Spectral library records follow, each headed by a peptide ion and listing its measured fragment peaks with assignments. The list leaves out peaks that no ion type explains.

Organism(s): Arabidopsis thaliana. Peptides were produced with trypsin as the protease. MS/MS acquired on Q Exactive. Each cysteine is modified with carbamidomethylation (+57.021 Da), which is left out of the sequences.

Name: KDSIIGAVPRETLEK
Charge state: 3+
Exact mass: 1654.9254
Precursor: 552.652
| Mass | height | annotation |
| ---: | ---: | ---: |
| 546.98 | 626 | precursor-NH3³⁺ |
| 550.31 | 261 | y(10)²⁺ |
| 597.32 | 61 | b(6)-NH3 |
| 606.85 | 593 | y(11)²⁺ |
| 625.34 | 103 | b(12)-H2O²⁺ |
| 663.40 | 130 | y(12)²⁺ |
| 685.38 | 167 | b(7) |
| 706.91 | 359 | y(13)²⁺ |
| 755.42 | 272 | b(14)²⁺ |
| 764.42 | 704 | y(14)²⁺ |
| 855.47 | 78 | y(7)-NH3 |
| 872.49 | 470 | y(7) |
| 1042.58 | 114 | y(9) |
| 1099.61 | 999 | y(10) |
| 1212.70 | 439 | y(11) |
Probability: 0.99

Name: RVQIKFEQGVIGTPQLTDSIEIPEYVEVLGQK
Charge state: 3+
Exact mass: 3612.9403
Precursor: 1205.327
| Mass | height | annotation |
| ---: | ---: | ---: |
| 445.28 | 60 | y(4) |
| 497.32 | 49 | b(4) |
| 544.35 | 26 | y(5) |
| 555.28 | 25 | int(PQLTD) |
| 618.28 | 38 | int(PEYVE) |
| 649.88 | 30 | b(11)²⁺ |
| 772.47 | 31 | y(7) |
| 935.53 | 30 | y(8) |
| 997.54 | 30 | b(18)-NH3²⁺ |
| 1006.05 | 78 | b(18)²⁺ |
| 1029.59 | 31 | b(8) |
| 1041.07 | 33 | b(19)-NH3²⁺ |
| 1079.55 | 61 | y(19)²⁺ |
| 1097.60 | 29 | b(20)-NH3²⁺ |
| 1161.62 | 999 | y(10) |
| 1170.63 | 278 | b(21)²⁺ |
| 1185.67 | 111 | b(10) |
| 1218.15 | 31 | b(22)-H2O²⁺ |
| 1227.17 | 179 | b(22)²⁺ |
| 1274.70 | 149 | y(11) |
| 1298.77 | 172 | b(11) |
| 1403.73 | 336 | y(12) |
| 1438.81 | 159 | b(13)-H2O |
| 1456.83 | 452 | b(13) |
| 1516.83 | 107 | y(13) |
| 1603.86 | 166 | y(14) |
| 1718.88 | 81 | y(15) |
| 1819.94 | 370 | y(16) |
| 2158.14 | 254 | y(19) |
Probability: 0.99

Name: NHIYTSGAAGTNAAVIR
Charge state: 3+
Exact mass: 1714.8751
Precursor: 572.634
| Mass | height | annotation |
| ---: | ---: | ---: |
| 387.28 | 237 | y(3) |
| 392.22 | 219 | y(8)-H2O²⁺ |
| 458.31 | 471 | y(4) |
| 529.35 | 342 | y(5) |
| 643.39 | 659 | y(6) |
| 744.45 | 338 | y(7) |
| 755.35 | 452 | b(7)-H2O |
| 773.36 | 632 | b(7) |
| 783.44 | 517 | y(8)-H2O |
| 801.46 | 999 | y(8) |
| 844.39 | 953 | b(8) |
| 854.49 | 247 | y(9)-H2O |
| 915.43 | 262 | b(9) |
Probability: 0.99